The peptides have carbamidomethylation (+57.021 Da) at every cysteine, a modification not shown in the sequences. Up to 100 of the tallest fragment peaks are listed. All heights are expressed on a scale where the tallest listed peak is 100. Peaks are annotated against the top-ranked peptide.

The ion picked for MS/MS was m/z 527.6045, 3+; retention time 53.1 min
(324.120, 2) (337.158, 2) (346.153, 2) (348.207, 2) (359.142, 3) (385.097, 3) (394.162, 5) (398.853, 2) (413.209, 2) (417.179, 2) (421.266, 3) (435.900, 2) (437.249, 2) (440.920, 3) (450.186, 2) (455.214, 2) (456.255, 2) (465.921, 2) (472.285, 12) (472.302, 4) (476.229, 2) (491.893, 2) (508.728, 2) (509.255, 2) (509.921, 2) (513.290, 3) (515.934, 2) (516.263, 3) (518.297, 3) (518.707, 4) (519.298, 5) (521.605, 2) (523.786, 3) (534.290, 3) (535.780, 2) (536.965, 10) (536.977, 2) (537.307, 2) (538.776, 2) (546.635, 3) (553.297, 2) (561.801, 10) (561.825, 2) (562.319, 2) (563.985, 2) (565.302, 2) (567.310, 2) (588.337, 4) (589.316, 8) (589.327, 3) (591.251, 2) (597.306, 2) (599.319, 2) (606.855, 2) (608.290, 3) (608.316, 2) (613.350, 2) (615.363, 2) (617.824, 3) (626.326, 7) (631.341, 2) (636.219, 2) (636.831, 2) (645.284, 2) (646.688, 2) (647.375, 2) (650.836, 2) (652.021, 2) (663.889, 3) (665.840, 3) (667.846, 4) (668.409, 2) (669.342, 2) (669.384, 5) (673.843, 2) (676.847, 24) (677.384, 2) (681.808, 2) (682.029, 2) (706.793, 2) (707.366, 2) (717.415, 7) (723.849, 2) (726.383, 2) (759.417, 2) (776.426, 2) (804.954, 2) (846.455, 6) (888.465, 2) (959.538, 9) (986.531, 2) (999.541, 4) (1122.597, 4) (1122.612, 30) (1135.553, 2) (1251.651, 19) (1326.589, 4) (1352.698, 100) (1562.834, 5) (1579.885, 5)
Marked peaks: y11 (1352.698), y11++ (676.847), y10 (1251.651), y9++ (561.801), y8 (959.538), y5 (589.316), y10++ (626.326), y6 (717.415), y7 (846.455), TEY internal (394.162), y9 (1122.597), y11-H2O++ (667.846), YLEK internal (534.290), b10++ (617.824), b9++ (553.297), p-H2O+++ (521.605), y4 (476.229)
Suggested sequence: DLTEYLEKLEEAK (99%)
Mods: none; Formula: C70H113N15O26; Error: -4.1 ppm; Intensity explained: 48%; Backbone bonds with an ion: 9 of 12; Taxon: Chryseobacterium nematophagum; Neutral mass: 1579.792 Da

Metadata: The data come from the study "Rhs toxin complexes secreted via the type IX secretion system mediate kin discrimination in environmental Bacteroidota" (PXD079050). Organism of origin: Chryseobacterium nematophagum. The sample: material: culture supernatant (secreted proteins); time: overnight culture; extract: TCA precipitation. The proteins underwent trypsin digestion. Recorded on timsTOF HT.